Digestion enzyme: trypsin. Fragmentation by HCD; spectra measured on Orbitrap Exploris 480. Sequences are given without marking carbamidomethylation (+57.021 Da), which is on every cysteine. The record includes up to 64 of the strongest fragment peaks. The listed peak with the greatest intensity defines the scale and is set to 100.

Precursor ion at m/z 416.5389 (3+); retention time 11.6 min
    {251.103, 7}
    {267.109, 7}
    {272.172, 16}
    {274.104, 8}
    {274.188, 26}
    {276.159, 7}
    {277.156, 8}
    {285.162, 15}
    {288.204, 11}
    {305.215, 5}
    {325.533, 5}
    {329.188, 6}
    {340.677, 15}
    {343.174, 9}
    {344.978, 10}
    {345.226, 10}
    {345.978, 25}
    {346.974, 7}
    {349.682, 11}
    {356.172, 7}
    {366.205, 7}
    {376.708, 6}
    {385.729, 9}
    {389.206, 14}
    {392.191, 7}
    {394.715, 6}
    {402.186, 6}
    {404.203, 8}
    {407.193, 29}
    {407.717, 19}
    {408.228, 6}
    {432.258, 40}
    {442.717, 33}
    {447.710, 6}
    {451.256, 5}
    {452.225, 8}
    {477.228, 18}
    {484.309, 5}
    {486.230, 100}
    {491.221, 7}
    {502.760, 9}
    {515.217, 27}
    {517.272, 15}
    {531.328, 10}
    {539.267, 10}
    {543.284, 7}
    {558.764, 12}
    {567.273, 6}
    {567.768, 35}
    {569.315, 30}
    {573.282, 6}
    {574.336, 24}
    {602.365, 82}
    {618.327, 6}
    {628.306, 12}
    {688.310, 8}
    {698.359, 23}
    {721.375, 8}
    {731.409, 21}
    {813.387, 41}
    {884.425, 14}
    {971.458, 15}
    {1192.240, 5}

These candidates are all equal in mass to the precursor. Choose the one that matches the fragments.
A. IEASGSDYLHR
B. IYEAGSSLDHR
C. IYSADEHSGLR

Candidate C, IYSADEHSGLR.

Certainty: 99%
What each peak is: 251.10 = internal-YS, 267.11 = internal-EH, 274.10 = internal-SAD, 276.16 = y5-18^2, 277.16 = b2, 285.16 = y5^2, 288.20 = y2, 340.68 = y6-18^2, 345.23 = y3, 349.68 = y6^2, 407.19 = y7^2, 432.26 = y4, 442.72 = y8^2, 477.23 = y9-18^2, 486.23 = y9^2, 558.76 = y10-18^2, 567.77 = y10^2, 569.32 = y5, 698.36 = y6, 813.39 = y7, 884.43 = y8, 971.46 = y9